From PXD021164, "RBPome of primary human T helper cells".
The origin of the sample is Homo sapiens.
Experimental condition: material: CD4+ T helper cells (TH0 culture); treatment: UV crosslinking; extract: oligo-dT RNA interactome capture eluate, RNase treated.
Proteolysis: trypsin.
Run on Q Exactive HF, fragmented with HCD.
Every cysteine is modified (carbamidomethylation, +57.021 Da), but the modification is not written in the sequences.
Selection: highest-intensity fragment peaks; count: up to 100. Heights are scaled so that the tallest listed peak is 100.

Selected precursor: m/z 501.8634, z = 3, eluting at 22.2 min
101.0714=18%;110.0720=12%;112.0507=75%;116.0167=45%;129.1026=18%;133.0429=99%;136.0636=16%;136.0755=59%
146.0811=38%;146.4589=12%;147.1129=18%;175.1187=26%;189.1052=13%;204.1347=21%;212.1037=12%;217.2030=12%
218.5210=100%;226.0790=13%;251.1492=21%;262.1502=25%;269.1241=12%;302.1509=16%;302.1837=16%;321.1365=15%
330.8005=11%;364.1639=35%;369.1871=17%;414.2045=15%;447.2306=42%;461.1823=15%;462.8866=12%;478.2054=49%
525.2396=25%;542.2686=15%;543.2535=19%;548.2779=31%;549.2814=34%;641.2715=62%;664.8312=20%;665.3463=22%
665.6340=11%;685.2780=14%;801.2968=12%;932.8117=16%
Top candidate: EREQCCYNCGK, 0.99
Modified residues: only the fixed ones; Elemental formula: C57H90N20O22S3; Monoisotopic mass: 1502.5701 Da; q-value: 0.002; Organism: Homo sapiens; Precursor neutral mass: 1502.568 Da; Stretches of unproven order: E1-Q4
Labelled peaks:
147.1129 → y1
204.1347 → y2
364.1639 → y3
478.2054 → y4
641.2715 → y5
321.1365 → y5++
801.2968 → y6
543.2535 → b4
129.1026 → y1-H2O
461.1823 → y4-NH3
269.1241 → b2-NH3
525.2396 → b4-H2O
685.2780 → b5-H2O
101.0714 → imm(Q)
133.0429 → imm(C(cam))
136.0755 → imm(Y)